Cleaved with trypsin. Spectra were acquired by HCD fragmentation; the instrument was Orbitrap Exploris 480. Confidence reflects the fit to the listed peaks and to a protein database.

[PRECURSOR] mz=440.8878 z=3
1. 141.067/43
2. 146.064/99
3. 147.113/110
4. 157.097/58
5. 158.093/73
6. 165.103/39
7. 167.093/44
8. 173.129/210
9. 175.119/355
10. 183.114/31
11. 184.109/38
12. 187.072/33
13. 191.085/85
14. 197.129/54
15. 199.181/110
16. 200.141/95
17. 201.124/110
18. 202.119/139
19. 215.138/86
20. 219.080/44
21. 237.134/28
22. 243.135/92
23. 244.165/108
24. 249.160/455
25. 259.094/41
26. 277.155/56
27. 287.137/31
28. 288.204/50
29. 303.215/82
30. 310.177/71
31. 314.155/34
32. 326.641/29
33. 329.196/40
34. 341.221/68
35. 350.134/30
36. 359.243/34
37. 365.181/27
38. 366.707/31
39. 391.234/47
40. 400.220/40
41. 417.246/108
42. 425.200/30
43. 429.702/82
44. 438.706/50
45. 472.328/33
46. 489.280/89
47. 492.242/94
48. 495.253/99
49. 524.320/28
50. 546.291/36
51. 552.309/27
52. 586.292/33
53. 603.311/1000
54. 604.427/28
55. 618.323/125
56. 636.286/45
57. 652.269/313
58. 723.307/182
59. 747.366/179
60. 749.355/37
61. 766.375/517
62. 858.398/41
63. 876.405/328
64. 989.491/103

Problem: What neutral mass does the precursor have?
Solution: The value is 1319.642 Da, the product of (m/z − 1.00728) and 3.

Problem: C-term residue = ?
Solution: R, arginine.

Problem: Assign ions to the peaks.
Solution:
| m/z | ion |
|---|---|
| 158.093 | y1-NH3 |
| 175.119 | y1 |
| 191.085 | a2 |
| 219.080 | b2 |
| 303.215 | y2 |
| 314.155 | b3-H2O |
| 365.181 | y6-H2O++ |
| 429.702 | y7-H2O++ |
| 438.706 | y7++ |
| 489.280 | y4 |
| 495.253 | y8++ |
| 618.323 | y5 |
| 747.366 | y6 |
| 858.398 | y7-H2O |
| 876.405 | y7 |
| 989.491 | y8 |

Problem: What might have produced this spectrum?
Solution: MSLIEEEGEKR - confident
Apparently also in the isolation window: LYGELER (2+), giving b2 277.155, y3 417.246, y4 546.291, y5 603.311, y6 766.375